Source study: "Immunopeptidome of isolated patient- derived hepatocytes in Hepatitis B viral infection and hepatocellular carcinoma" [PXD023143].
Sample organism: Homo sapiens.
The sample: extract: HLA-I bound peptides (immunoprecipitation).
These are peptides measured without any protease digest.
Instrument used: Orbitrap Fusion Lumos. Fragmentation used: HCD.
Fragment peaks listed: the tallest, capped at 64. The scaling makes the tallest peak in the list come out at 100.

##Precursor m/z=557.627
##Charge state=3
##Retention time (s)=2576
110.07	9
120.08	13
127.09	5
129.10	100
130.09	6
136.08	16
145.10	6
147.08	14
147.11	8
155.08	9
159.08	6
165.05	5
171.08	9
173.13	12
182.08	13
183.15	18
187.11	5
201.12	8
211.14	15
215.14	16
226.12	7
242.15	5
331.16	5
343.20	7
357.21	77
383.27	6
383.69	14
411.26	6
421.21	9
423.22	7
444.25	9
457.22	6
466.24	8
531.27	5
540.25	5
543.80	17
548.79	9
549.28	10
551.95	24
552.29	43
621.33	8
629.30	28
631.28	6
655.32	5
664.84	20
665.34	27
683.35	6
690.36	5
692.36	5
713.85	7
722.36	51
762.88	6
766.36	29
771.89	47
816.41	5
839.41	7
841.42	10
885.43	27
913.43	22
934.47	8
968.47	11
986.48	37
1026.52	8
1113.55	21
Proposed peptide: KVDSKSLFHYRQY 0.99
Elemental formula: C77H115N21O21; Theoretical neutral mass: 1669.8576 Da; Share of listed intensity explained: 46%; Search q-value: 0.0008; Source protein: Carbamoyl-phosphate synthase [ammonia], mitochondrial (CPS1, P31327); Protein's organism: Homo sapiens; Observed mass: 1669.859 Da; Stretches of unproven order: R11-Q12
Peak assignments: Imm-H at 110.07, Imm-F at 120.08, Imm-Y at 136.08, y1 at 182.08, b2-NH3 at 211.14, int. DSK at 331.16, b3 at 343.20, y5^2 at 383.69, y6^2 at 457.22, y3 at 466.24, p-NH3^3 at 551.95, p-NH3^3 iso1 at 552.29, y9^2 at 621.33, y4 at 629.30, y10^2 at 664.84, y10^2 iso1 at 665.34, y11-NH3^2 at 713.85, y11^2 at 722.36, y12-H2O^2 at 762.88, y5 at 766.36, y12^2 at 771.89, y6 at 913.43, y7 at 1026.52, y8 at 1113.55
Apparently also in the isolation window: KTYGEIFEK [z=2] - y1 at 147.11, y3 at 423.22, b6 at 692.36, y7 at 885.43, b8 at 968.47, y8 at 986.48